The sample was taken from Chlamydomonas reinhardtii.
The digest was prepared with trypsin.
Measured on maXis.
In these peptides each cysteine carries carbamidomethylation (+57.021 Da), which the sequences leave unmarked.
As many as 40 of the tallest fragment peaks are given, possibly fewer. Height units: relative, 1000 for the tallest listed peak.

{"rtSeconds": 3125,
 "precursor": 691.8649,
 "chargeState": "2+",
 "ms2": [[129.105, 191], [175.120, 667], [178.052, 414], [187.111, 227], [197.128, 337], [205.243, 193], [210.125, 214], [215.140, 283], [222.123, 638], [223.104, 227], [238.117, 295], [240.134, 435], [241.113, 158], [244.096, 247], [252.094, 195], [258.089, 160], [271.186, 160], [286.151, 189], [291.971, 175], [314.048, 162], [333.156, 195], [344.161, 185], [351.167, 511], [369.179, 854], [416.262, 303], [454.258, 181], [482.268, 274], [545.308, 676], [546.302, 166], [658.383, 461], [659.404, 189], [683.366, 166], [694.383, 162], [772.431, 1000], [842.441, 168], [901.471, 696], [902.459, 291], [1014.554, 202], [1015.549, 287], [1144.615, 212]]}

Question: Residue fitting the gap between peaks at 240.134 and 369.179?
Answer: A gap of 129.045 fits glutamate (E), residue mass 129.043.

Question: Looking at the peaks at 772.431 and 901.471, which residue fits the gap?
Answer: The interval measures 129.040 and matches glutamate (E), residue mass 129.043.

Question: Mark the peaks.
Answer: y6 772.43, b3 369.18, y7 901.47, y4 545.31, y1 175.12, b2-H2O 222.12, b3-H2O 351.17, y5 658.38, b2 240.13, y3 416.26, b4 482.27, b2-NH3 223.10, y8 1014.55, y2-NH3 286.15, p-NH3 2+ 683.37

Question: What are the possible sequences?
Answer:
#1 (pyro)-QKELENLELQR (prob. 99%)

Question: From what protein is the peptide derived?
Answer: Uncharacterized protein (CHLRE_10g461350v5, A0A2K3DBW7), residues 73 to 83.

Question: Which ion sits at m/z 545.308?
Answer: At m/z 545.308: y4, corresponding to the last 4 residues (ELQR), charge 1+.

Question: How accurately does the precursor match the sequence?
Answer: The theoretical m/z is 691.8673, which gives an error of -3.5 ppm.

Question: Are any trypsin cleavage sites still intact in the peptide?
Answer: 1, on the C-terminal side of K2.